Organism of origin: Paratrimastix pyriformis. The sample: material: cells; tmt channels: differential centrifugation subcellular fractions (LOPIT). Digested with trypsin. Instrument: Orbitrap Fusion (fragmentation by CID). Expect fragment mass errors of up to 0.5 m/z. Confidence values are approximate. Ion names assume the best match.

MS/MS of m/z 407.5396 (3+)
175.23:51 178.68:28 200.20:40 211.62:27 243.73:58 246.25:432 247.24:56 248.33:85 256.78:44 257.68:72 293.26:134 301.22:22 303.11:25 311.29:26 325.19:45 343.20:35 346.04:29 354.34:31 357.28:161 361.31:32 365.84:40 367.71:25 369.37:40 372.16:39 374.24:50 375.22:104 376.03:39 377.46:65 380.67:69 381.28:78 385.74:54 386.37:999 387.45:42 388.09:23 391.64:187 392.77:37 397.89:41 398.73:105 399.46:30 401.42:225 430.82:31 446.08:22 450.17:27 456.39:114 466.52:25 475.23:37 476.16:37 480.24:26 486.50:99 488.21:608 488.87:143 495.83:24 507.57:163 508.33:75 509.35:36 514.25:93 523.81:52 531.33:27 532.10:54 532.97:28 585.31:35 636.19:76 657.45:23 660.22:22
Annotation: 175.23 (y1), 246.25 (y2), 293.26 (b3^2), 357.28 (b4^2), 361.31 (y3), 488.21 (b6^2), 514.25 (b2), 585.31 (b3)
Top candidate: [+229.1629]-M[+15.9949]HAQFDAR (prob. 99%)
Theoretical neutral mass: 1219.5971 Da | Bond coverage: 6 of 7 | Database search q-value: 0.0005 | Species: Paratrimastix pyriformis | Neutral mass: 1219.597 Da